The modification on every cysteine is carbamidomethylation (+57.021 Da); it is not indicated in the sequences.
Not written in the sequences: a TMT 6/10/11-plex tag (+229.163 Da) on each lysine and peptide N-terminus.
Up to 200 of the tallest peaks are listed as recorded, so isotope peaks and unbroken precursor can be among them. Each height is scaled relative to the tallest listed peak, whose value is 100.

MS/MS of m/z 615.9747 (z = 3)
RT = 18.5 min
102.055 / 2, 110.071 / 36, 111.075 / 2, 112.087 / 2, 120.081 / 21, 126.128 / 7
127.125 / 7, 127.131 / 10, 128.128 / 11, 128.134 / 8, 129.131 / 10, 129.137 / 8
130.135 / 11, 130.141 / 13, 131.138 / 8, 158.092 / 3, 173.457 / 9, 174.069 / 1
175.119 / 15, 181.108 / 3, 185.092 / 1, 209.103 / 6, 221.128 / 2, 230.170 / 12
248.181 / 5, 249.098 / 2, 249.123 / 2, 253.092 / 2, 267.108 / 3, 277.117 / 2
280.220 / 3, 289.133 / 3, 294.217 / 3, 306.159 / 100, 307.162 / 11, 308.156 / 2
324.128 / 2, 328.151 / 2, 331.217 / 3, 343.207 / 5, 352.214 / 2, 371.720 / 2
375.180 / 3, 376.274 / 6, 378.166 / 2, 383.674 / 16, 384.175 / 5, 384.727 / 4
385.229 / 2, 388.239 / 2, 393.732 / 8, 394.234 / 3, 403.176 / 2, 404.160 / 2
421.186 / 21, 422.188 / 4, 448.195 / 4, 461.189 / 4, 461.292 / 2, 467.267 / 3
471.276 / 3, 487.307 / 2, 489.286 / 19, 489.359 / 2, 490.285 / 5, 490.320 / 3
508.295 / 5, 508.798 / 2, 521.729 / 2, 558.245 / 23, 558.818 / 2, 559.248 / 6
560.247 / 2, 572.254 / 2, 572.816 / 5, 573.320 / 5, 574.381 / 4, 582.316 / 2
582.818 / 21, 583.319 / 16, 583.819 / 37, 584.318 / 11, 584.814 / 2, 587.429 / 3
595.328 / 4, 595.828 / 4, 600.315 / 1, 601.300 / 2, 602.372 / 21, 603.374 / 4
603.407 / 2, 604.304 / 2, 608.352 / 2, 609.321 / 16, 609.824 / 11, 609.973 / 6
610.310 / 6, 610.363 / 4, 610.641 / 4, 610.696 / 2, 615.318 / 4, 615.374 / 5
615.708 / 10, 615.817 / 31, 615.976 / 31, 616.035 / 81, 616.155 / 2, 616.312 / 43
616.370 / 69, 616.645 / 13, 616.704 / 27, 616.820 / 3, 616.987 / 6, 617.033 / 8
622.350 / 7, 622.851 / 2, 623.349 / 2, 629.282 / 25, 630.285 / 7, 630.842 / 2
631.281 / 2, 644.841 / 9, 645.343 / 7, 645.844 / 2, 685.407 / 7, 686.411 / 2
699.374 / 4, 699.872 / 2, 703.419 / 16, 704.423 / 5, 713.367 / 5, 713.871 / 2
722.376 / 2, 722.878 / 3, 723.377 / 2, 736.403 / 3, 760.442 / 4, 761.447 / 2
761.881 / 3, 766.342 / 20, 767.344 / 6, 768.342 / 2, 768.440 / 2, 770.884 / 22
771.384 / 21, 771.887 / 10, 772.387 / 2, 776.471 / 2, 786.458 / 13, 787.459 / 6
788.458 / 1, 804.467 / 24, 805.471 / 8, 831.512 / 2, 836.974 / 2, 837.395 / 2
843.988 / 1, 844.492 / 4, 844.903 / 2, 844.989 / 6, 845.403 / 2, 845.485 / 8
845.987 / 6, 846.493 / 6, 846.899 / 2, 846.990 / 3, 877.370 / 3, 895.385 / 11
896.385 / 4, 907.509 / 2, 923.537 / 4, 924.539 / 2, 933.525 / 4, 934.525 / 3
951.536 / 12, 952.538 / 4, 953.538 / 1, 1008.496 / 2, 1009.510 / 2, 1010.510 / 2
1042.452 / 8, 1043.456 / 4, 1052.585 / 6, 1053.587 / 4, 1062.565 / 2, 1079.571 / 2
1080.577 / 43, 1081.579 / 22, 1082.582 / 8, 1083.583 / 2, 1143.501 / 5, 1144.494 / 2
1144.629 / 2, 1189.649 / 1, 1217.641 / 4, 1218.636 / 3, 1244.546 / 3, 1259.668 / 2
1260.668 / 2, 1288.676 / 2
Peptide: TGTITTFEHAHN(+0.98)MR (99%)
Modifications: deamidation on N12
Molecular formula: C76[13C]4H125N22[15N]O25S
Theoretical neutral mass: 1844.9042 Da
Explained intensity: 64%
Bonds covered: 13 of 13
Order not shown by the fragments: none
Interpreted peaks:
175.119	y1
306.159	y2
421.186	y3
558.245	y4
629.282	y5
766.342	y6
383.674	y6^2
895.385	y7
448.195	y7^2
1042.452	y8
521.729	y8^2
1143.501	y9
572.254	y9^2
1244.546	y10
331.217	b1
388.239	b2
489.286	b3
602.372	b4
703.419	b5
804.467	b6
951.536	b7
1080.577	b8
1217.641	b9
609.321	b9^2
1288.676	b10
644.841	b10^2
713.367	b11^2
770.884	b12^2
158.092	y1-NH3
289.133	y2-NH3
403.176	y3-H2O
404.160	y3-NH3
877.370	y7-H2O
471.276	b3-H2O
685.407	b5-H2O
786.458	b6-H2O
933.525	b7-H2O
1062.565	b8-H2O
600.315	b9-H2O^2
761.881	b12-H2O^2
461.292	a3
776.471	a6
923.537	a7
1052.585	a8
1189.649	a9
609.973	precursor-H2O^3
615.976	precursor^3
181.108	HA-CO internal
209.103	HA internal
221.128	TF-CO internal
249.098	EH-H2O internal
249.123	TF internal
253.092	HN(+0.98) internal
267.108	EH internal
277.117	FE internal
324.128	AHN(+0.98) internal
378.166	TFE internal
461.189	HAHN(+0.98) internal
102.055	imm(E)
110.071	imm(H)
112.087	imm(R-NH3)
120.081	imm(F)
230.170	tag ion
126.128	tag reporter
127.125	tag reporter
127.131	tag reporter
128.128	tag reporter
128.134	tag reporter
129.131	tag reporter
129.137	tag reporter
130.135	tag reporter
130.141	tag reporter
131.138	tag reporter
111.075	imm(H) isotope
307.162	y2 isotope
384.175	y6^2 isotope
422.188	y3 isotope
559.248	y4 isotope
560.247	y4 2nd isotope
603.374	b4 isotope
609.824	b9^2 isotope
610.310	precursor-H2O^3 isotope
610.641	precursor-H2O^3 2nd isotope
616.312	precursor^3 isotope
616.645	precursor^3 2nd isotope
630.285	y5 isotope
645.343	b10^2 isotope
645.844	b10^2 2nd isotope
686.411	b5-H2O isotope
704.423	b5 isotope
713.871	b11^2 isotope
767.344	y6 isotope
768.342	y6 2nd isotope
771.384	b12^2 isotope
771.887	b12^2 2nd isotope
772.387	b12^2 3rd isotope
787.459	b6-H2O isotope
788.458	b6-H2O 2nd isotope
805.471	b6 isotope
896.385	y7 isotope
924.539	a7 isotope
934.525	b7-H2O isotope
952.538	b7 isotope
953.538	b7 2nd isotope
1043.456	y8 isotope
1053.587	a8 isotope
1081.579	b8 isotope
1082.582	b8 2nd isotope
1083.583	b8 3rd isotope
1144.494	y9 isotope
1218.636	b9 isotope

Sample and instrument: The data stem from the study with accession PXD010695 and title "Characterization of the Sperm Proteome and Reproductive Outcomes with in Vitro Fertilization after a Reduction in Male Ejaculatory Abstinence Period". The specimen is from Homo sapiens. Recorded for this sample: material: sperm from semen; clinical group: normal. The peptides come from proteins digested with trypsin. Acquired on Orbitrap Fusion with HCD.